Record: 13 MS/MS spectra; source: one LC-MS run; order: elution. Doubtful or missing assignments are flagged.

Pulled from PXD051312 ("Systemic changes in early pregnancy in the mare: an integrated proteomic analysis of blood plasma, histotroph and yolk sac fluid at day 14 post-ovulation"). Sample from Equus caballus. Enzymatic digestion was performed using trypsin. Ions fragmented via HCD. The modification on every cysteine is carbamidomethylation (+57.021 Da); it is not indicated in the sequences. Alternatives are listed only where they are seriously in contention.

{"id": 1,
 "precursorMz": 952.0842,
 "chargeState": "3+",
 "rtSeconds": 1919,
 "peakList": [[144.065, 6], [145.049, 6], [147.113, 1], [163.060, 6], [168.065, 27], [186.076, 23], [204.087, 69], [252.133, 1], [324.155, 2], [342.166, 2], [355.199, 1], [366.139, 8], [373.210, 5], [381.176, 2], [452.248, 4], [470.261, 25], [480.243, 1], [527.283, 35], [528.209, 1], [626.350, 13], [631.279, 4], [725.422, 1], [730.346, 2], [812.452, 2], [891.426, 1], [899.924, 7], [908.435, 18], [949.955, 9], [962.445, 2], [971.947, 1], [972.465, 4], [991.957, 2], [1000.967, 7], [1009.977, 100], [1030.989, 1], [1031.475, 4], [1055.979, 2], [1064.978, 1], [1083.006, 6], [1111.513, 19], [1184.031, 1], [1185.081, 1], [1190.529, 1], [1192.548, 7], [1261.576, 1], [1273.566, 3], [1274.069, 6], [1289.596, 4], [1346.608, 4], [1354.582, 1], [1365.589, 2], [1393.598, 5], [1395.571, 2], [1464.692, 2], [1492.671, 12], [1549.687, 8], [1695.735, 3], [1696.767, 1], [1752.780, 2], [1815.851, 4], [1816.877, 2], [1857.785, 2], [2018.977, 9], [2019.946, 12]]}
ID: SGSQRDVN[Glycan:HexNAc2Hex3Fuc1]CSVVGPPEK - fairly confident
Ions assigned:
147.11: y1
373.21: y3
470.26: y4
527.28: y5
626.35: y6
725.42: y7
812.45: y8
631.28: b6
730.35: b7
1190.53: b11
1289.60: b12
1346.61: b13
355.20: y3-H2O
452.25: y4-H2O
144.07: ox HexNAc fragment
168.07: ox HexNAc-2H2O
186.08: ox HexNAc-H2O
204.09: ox HexNAc
366.14: ox HexHexNAc
908.44: Y0²⁺
1009.98: Y1²⁺
1083.01: Y1+Fuc²⁺
1111.51: Y2²⁺
1192.55: Y3²⁺
1273.57: Y4²⁺
1354.58: Y5²⁺
1815.85: Y0
2018.98: Y1
252.13: GPP internal
324.16: PPE internal
381.18: GPPE internal
1274.07: Y4²⁺ 13C

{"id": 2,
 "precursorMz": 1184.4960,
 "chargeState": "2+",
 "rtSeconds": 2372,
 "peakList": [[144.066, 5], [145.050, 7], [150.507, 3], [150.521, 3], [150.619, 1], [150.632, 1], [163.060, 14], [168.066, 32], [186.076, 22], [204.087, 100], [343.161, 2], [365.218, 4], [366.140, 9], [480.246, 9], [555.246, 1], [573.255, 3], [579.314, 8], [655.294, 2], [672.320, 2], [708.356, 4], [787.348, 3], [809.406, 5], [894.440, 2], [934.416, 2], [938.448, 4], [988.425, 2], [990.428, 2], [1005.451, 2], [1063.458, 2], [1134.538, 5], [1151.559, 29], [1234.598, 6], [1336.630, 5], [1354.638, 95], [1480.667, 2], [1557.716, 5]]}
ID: VN[Glycan:HexNAc2Hex5]ETEVDFAK - fairly confident
Ions assigned:
365.22: y3
480.25: y4
579.31: y5
708.36: y6
809.41: y7
938.45: y8
343.16: b3
573.26: b5
672.32: b6
787.35: b7
934.42: b8
1005.45: b9
555.25: b5-H2O
655.29: b6-NH3
988.43: b9-NH3
144.07: ox HexNAc fragment
168.07: ox HexNAc-2H2O
186.08: ox HexNAc-H2O
204.09: ox HexNAc
366.14: ox HexHexNAc
1151.56: Y0
1354.64: Y1
1557.72: Y2

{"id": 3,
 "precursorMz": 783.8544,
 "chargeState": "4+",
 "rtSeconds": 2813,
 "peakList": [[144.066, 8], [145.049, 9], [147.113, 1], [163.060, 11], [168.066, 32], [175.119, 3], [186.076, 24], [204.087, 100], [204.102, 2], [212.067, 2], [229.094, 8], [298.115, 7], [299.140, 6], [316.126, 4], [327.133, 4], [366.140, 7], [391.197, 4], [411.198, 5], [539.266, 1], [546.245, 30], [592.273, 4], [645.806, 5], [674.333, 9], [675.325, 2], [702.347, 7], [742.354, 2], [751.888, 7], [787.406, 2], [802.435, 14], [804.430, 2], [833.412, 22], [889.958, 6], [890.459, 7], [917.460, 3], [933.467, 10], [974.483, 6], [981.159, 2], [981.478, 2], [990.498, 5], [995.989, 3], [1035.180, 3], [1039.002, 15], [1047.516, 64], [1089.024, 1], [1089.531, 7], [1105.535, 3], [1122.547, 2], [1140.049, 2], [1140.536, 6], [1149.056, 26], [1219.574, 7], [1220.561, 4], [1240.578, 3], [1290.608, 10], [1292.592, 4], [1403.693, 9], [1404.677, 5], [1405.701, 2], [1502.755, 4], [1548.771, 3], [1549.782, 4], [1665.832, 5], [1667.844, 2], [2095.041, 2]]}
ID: NNSIYVLANMGDKKPCNR, glycosylated (about 1038 Da of glycan, composition uncertain) - fairly confident
Ions assigned:
175.12: y1
546.25: y4
674.33: y5
802.44: y6
917.46: y7
974.48: y8
1105.54: y9
1219.57: y10
1290.61: y11
645.81: y11²⁺
1403.69: y12
702.35: y12²⁺
1502.76: y13
751.89: y13²⁺
1665.83: y14
833.41: y14²⁺
889.96: y15²⁺
933.47: y16²⁺
990.50: y17²⁺
229.09: b2
316.13: b3
592.27: b5
804.43: b7
1292.59: b12
1548.77: b14
981.48: y17-H2O²⁺
212.07: b2-NH3
298.12: b3-H2O
411.20: b4-H2O
787.41: b7-NH3
144.07: ox HexNAc fragment
168.07: ox HexNAc-2H2O
186.08: ox HexNAc-H2O
204.09: ox HexNAc
366.14: ox HexHexNAc
1047.52: Y0²⁺
1149.06: Y1²⁺
890.46: y15²⁺ 13C
1549.78: b14 13C

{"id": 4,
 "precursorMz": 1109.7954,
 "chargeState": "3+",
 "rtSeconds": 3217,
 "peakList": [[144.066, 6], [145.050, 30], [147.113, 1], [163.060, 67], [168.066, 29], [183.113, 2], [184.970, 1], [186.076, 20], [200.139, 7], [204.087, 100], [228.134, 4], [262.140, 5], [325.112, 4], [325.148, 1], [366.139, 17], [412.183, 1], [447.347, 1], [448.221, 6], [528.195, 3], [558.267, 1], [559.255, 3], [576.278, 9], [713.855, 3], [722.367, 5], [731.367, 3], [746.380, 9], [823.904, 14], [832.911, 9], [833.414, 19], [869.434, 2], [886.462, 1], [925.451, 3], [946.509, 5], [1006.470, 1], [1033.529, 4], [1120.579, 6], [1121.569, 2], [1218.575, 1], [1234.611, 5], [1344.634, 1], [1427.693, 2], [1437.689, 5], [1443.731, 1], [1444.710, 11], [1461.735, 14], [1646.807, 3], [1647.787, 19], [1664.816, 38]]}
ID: QVN[Glycan:HexNAc2Hex9]SSLSGIQWDK with an M+1 precursor - fairly confident
Ions assigned:
147.11: y1
262.14: y2
448.22: y3
576.28: y4
746.38: y6
833.41: y7
946.51: y8
1033.53: y9
1234.61: y11
228.13: b2
886.46: b9
558.27: y4-H2O
559.26: y4-NH3
325.15: b3-NH3
412.18: b4-NH3
869.43: b9-NH3
200.14: a2
144.07: ox HexNAc fragment
168.07: ox HexNAc-2H2O
186.08: ox HexNAc-H2O
204.09: ox HexNAc
366.14: ox HexHexNAc
528.20: ox Hex2HexNAc
731.37: Y0²⁺
832.91: Y1²⁺
1461.74: Y0
1664.82: Y1

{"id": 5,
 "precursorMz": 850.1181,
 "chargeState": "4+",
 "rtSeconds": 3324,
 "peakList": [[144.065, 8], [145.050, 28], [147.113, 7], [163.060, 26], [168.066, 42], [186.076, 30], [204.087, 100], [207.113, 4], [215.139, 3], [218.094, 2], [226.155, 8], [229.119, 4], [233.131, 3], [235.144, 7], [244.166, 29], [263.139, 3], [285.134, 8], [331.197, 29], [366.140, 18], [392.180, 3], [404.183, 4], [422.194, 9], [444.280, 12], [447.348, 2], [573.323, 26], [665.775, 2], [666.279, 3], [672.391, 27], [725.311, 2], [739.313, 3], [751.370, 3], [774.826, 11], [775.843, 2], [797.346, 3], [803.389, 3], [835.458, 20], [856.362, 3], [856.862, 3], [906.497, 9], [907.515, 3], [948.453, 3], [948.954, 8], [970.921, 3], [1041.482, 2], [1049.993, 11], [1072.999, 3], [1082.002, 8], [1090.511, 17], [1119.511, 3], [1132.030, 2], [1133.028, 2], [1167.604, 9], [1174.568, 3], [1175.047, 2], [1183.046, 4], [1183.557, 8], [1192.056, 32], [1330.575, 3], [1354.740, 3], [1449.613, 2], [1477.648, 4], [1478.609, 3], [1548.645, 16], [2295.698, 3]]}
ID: FHHGTN[Glycan:HexNAc2Hex5]TSMGGFAYVEISPK with an M+1 precursor - fairly confident
Ions assigned:
147.11: y1
244.17: y2
331.20: y3
444.28: y4
573.32: y5
672.39: y6
835.46: y7
906.50: y8
1167.60: y11
948.45: y18²⁺
285.13: b2
422.19: b3
226.16: y2-H2O
404.18: b3-H2O
144.07: ox HexNAc fragment
168.07: ox HexNAc-2H2O
186.08: ox HexNAc-H2O
204.09: ox HexNAc
366.14: ox HexHexNAc
1090.51: Y0²⁺
1192.06: Y1²⁺
229.12: VE internal
235.14: YV-CO internal
263.14: YV internal
392.18: YVE internal
948.95: y18²⁺ 13C

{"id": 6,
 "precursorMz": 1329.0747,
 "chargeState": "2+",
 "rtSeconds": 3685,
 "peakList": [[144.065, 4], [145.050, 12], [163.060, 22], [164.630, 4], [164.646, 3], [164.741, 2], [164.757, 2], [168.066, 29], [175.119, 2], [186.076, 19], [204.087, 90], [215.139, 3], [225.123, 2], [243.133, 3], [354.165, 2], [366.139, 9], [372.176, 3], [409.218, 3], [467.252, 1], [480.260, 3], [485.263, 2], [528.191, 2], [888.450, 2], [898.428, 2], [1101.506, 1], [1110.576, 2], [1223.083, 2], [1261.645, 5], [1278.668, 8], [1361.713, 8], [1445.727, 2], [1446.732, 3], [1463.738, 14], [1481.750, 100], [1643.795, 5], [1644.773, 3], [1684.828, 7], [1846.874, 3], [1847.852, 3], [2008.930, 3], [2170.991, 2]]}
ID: ELELVTN[Glycan:HexNAc2Hex6]ASFR - fairly confident
Ions assigned:
175.12: y1
409.22: y3
480.26: y4
243.13: b2
372.18: b3
485.26: b4
225.12: b2-H2O
354.17: b3-H2O
467.25: b4-H2O
215.14: a2
144.07: ox HexNAc fragment
168.07: ox HexNAc-2H2O
186.08: ox HexNAc-H2O
204.09: ox HexNAc
366.14: ox HexHexNAc
528.19: ox Hex2HexNAc
1278.67: Y0
1481.75: Y1
1684.83: Y2
1846.87: Y3
2008.93: Y4
2170.99: Y5

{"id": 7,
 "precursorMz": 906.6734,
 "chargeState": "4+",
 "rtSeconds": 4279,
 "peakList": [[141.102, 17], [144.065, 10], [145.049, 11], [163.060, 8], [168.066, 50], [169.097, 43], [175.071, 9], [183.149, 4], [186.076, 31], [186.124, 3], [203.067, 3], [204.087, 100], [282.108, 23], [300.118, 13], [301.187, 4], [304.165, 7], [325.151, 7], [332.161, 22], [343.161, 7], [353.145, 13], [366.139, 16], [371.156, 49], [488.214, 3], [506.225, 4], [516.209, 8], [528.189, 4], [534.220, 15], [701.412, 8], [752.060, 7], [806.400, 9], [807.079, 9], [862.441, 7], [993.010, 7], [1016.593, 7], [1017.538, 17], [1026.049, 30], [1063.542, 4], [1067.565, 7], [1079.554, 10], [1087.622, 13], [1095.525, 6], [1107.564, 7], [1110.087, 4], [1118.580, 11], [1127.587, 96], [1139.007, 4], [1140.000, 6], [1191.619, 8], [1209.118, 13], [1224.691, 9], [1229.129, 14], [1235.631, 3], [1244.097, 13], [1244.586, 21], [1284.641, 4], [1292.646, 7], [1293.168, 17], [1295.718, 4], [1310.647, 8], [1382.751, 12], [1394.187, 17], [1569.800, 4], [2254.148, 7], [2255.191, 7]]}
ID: DSPAYPTAVNWSAHATTIRPFPGK plus an N-glycan near 1038 Da; its composition is open, taking the precursor as the M+1 isotope peak - fairly confident
Ions assigned:
301.19: y3
701.41: y6
1016.59: y9
1087.62: y10
1224.69: y11
1295.72: y12
1382.75: y13
1026.05: y19²⁺
1107.56: y20²⁺
1191.62: y22²⁺
203.07: b2
300.12: b3
371.16: b4
534.22: b5
186.12: y2-H2O
1017.54: y19-NH3²⁺
282.11: b3-H2O
353.15: b4-H2O
516.21: b5-H2O
175.07: a2
343.16: a4
506.23: a5
144.07: ox HexNAc fragment
168.07: ox HexNAc-2H2O
186.08: ox HexNAc-H2O
204.09: ox HexNAc
366.14: ox HexHexNAc
528.19: ox Hex2HexNAc
1292.65: Y0²⁺
1394.19: Y1²⁺
141.10: PA-CO internal
169.10: PA internal
332.16: PAY internal

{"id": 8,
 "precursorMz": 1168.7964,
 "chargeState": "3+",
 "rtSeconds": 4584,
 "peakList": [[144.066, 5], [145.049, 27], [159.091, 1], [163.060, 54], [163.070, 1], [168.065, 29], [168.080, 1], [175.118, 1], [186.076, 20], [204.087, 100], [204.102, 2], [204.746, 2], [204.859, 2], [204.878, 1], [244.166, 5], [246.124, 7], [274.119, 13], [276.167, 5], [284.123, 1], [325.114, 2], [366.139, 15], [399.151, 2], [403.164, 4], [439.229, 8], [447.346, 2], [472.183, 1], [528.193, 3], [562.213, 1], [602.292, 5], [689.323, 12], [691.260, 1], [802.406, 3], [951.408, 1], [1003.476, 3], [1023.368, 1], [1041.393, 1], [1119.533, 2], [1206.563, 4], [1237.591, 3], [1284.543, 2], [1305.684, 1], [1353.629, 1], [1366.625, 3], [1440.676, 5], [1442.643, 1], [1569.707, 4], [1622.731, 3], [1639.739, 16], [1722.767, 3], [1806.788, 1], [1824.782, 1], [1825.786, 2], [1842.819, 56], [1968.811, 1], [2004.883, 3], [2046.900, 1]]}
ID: SWESFSN[Glycan:HexNAc2Hex9]LSYYTR - fairly confident
Ions assigned:
175.12: y1
276.17: y2
439.23: y3
602.29: y4
689.32: y5
802.41: y6
1003.48: y8
1237.59: y10
1366.63: y11
274.12: b2
403.16: b3
951.41: b8
472.18: b4-H2O
246.12: a2
144.07: ox HexNAc fragment
168.07: ox HexNAc-2H2O
186.08: ox HexNAc-H2O
204.09: ox HexNAc
366.14: ox HexHexNAc
528.19: ox Hex2HexNAc
1639.74: Y0
1842.82: Y1
159.09: imm(W)

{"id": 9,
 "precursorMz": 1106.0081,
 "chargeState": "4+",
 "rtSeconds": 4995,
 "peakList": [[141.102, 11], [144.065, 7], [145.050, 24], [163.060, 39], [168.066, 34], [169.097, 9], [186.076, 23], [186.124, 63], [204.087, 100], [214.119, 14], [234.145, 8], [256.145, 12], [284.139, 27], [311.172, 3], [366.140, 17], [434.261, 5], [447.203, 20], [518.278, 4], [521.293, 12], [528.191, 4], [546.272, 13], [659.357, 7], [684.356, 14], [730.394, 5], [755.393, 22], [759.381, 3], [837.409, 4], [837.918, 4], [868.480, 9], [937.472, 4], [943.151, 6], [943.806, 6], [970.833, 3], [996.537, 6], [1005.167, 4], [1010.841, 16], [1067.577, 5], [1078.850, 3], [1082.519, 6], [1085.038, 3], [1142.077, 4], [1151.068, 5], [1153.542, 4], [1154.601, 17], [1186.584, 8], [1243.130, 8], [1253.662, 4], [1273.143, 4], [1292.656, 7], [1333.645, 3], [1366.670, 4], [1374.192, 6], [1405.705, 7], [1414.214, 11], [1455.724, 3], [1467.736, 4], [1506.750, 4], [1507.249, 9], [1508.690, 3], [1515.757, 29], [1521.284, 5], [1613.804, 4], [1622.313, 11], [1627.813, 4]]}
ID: no reliable match

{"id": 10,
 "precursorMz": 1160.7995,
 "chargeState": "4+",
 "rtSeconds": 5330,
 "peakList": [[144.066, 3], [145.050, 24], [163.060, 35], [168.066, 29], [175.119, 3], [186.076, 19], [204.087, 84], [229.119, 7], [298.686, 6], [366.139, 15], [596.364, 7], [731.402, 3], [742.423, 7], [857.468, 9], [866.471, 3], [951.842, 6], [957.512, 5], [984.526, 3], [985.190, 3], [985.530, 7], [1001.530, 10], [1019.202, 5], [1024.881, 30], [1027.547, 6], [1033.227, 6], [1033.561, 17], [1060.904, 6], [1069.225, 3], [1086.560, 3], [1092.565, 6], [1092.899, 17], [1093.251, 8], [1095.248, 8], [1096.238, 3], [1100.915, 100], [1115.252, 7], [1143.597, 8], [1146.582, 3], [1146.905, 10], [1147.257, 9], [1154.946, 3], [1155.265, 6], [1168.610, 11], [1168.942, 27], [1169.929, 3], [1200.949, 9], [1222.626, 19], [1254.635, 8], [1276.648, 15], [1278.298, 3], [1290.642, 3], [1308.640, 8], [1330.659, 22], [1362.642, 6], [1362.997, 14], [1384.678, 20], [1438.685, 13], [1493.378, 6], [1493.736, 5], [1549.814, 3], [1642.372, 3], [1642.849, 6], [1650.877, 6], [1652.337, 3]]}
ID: LDAPTNLRFIN[Glycan:HexNAc2Hex7]ETESTVIVTWTPPRAR with an M+2 precursor - fairly confident
Ions assigned:
175.12: y1
596.36: y5
298.69: y5²⁺
742.42: y13²⁺
857.47: y15²⁺
229.12: b2
866.47: y7-NH3
144.07: ox HexNAc fragment
168.07: ox HexNAc-2H2O
186.08: ox HexNAc-H2O
204.09: ox HexNAc
366.14: ox HexHexNAc
1033.23: Y0³⁺
1100.92: Y1³⁺
1168.61: Y2³⁺
1222.63: Y3³⁺
1276.65: Y4³⁺
1330.66: Y5³⁺
1650.88: Y1²⁺
1033.56: Y0³⁺ 13C
1168.94: Y2³⁺ 13C

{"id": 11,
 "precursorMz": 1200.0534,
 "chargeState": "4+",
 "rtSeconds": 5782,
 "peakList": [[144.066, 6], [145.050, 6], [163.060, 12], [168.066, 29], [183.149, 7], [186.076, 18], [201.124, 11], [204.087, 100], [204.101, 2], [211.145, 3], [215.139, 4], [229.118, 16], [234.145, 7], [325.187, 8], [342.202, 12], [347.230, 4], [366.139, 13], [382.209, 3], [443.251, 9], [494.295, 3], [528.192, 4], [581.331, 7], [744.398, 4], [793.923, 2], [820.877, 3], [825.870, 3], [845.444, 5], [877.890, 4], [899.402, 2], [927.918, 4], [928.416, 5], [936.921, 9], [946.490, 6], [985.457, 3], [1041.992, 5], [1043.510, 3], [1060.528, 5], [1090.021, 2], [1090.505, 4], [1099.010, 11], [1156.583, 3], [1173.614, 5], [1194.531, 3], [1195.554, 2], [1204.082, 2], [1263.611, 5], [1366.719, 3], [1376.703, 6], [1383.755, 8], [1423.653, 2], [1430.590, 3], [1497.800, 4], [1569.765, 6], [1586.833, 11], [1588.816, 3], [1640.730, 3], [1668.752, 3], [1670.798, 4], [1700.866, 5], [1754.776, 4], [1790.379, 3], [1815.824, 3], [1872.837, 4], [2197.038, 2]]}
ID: no peptide assigned

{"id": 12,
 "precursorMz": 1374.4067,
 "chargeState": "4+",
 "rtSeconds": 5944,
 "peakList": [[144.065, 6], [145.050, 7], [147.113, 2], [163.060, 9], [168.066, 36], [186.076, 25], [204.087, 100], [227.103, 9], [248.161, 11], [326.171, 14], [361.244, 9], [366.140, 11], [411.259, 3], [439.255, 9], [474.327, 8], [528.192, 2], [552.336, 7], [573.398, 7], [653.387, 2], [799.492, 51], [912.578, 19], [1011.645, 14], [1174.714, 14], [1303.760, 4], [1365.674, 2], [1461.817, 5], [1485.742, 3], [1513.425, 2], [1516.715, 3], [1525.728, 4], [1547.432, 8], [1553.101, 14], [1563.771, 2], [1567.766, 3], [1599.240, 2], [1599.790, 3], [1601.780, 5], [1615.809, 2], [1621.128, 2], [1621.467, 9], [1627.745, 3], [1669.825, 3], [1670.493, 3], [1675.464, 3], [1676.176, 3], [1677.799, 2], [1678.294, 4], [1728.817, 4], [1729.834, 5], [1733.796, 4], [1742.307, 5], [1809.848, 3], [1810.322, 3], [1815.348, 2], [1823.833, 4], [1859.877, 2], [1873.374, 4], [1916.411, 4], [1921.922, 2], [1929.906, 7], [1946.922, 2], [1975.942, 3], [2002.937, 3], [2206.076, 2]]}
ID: TTN[Glycan:HexNAc2Hex3Fuc1]LTTCGRPVETASTRFEMFSLSGTFGTEYVIPEVLLTK with an M+2 precursor - fairly confident
Ions assigned:
147.11: y1
248.16: y2
361.24: y3
474.33: y4
573.40: y5
799.49: y7
912.58: y8
1011.65: y9
1174.71: y10
1303.76: y11
1461.82: y13
1525.73: b28²⁺
1975.94: b18-H2O
1516.72: b28-H2O²⁺
144.07: ox HexNAc fragment
168.07: ox HexNAc-2H2O
186.08: ox HexNAc-H2O
204.09: ox HexNAc
366.14: ox HexHexNAc
528.19: ox Hex2HexNAc
1553.10: Y1³⁺
1601.78: Y1+Fuc³⁺
1728.82: Y4³⁺
227.10: PE internal
326.17: PVE internal
439.26: VIPE internal
552.34: PEVLL internal
653.39: PEVLLT internal

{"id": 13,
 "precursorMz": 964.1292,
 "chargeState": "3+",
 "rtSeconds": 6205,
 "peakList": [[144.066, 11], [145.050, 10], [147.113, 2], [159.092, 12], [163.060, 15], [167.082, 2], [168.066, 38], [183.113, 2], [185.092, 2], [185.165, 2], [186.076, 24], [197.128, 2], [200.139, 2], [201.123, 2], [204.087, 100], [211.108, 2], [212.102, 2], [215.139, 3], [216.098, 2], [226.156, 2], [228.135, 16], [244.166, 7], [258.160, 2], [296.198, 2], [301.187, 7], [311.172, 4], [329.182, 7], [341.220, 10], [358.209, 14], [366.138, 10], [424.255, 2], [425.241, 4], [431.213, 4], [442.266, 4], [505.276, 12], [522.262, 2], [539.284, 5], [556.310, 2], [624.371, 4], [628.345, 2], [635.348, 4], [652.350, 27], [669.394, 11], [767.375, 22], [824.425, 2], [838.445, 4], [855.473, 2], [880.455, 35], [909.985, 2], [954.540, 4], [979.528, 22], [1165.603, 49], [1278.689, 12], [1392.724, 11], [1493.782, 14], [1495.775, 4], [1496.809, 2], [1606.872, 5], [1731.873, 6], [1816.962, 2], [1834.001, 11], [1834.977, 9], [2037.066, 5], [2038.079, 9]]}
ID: LN[Glycan:HexNAc2Hex4]ITNIWVLDFFGGPK with an M+2 precursor - fairly confident
Ions assigned:
147.11: y1
244.17: y2
301.19: y3
358.21: y4
505.28: y5
652.35: y6
767.38: y7
880.46: y8
979.53: y9
1165.60: y10
1278.69: y11
1392.72: y12
1493.78: y13
1606.87: y14
228.14: b2
341.22: b3
442.27: b4
556.31: b5
669.39: b6
855.47: b7
954.54: b8
226.16: y2-H2O
211.11: b2-NH3
424.26: b4-H2O
425.24: b4-NH3
539.28: b5-NH3
838.45: b7-NH3
200.14: a2
144.07: ox HexNAc fragment
168.07: ox HexNAc-2H2O
186.08: ox HexNAc-H2O
204.09: ox HexNAc
366.14: ox HexHexNAc
1834.00: Y0
2037.07: Y1
197.13: IT-H2O internal
212.10: GGP internal
215.14: IT internal
216.10: TN internal
311.17: NIT-H2O internal
329.18: NIT internal
159.09: imm(W)
2038.08: Y1 13C